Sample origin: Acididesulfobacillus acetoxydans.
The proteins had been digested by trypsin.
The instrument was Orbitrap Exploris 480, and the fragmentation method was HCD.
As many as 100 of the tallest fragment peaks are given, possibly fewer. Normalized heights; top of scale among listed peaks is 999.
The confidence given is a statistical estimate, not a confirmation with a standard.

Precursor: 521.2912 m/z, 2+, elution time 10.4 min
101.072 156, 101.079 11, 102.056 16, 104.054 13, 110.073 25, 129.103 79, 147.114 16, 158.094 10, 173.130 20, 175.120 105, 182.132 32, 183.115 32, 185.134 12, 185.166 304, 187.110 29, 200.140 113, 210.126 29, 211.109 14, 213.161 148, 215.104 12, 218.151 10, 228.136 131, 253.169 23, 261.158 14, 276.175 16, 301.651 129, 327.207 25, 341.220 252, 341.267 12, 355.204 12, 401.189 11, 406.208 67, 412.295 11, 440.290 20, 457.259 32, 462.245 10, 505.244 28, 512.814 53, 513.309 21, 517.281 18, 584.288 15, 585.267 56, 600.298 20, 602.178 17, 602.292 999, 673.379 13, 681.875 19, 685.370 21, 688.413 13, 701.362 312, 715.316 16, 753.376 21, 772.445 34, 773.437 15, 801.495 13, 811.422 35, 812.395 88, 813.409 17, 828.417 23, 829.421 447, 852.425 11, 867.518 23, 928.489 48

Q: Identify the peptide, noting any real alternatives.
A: IVQVPSNER
ID confidence: very strong

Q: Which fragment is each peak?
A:
175.12 → y1
505.24 → y4
602.29 → y5
301.65 → y5(2+)
701.36 → y6
829.42 → y7
928.49 → y8
213.16 → b2
341.22 → b3
440.29 → b4
158.09 → y1-NH3
584.29 → y5-H2O
585.27 → y5-NH3
812.40 → y7-NH3
406.21 → y7-H2O(2+)
185.17 → a2
412.30 → a4
200.14 → internal VQ-CO
228.14 → internal VQ
327.21 → internal VQV
101.07 → Imm-Q
102.06 → Imm-E

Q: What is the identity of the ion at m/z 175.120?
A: The signal at m/z 175.120 is annotated y1: the last residue (R), charge 1+.